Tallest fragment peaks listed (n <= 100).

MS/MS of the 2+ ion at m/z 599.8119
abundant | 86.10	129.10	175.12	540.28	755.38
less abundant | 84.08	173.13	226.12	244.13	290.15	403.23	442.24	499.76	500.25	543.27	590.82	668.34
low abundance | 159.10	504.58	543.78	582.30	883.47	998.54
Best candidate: LSDKSQHLDR (almost certain, 99%)
Molecular formula: C49H83N17O18
Explained intensity: 73%
Order not fixed by the main ion series: none
Peak labels:
ion	m/z
imm(K-NH3)	84.08
imm(L/I)	86.10
a2	173.13
y1	175.12
internal-DK	244.13
y2	290.15
y3	403.23
y7^2	442.24
y8^2	499.76
y4	540.28
y9^2	543.27
y5	668.34
y6	755.38
y7	883.47

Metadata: The study's record names Streptococcus pneumoniae TIGR4 and Streptococcus pneumoniae D39. Conditions of this sample: strain: D39; genotype: wild type; material: cell lysate; extract: size-exclusion fractions 4-5, >10 kDa, SDS-PAGE band. The sample was digested using trypsin. Instrument: Q Exactive HF.